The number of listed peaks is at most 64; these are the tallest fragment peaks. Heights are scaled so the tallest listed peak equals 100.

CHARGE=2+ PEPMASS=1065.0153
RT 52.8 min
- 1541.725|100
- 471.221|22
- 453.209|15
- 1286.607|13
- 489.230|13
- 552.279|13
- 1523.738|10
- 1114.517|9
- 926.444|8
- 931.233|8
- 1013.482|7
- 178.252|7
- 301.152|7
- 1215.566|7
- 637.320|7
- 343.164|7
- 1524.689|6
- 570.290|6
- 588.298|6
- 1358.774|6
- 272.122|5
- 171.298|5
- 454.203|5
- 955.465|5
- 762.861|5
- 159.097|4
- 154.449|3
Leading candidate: STTAGAVPSAATTSTTSTTSNSK
Reliability: highly likely
Not ruled out: nothing close
Modified residues: none
Elemental formula: C84H145N25O39
Mass error: +1.4 ppm
Share of listed intensity explained: 77%
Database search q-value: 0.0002
Neutral mass: 2128.016 Da
Fragment matches: 272.122 b3-H2O, 301.152 int. TAGA, 343.164 b4-H2O, 471.221 b6-H2O, 489.230 b6, 570.290 b7-H2O, 588.298 b7, 637.320 y6, 762.861 y16-NH3 2+, 926.444 y9, 1013.482 y10, 1114.517 y11, 1215.566 y12, 1286.607 y13, 1523.738 y16-H2O, 1524.689 y16-NH3, 1541.725 y16

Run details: Digest: trypsin. Fragmentation mode: HCD.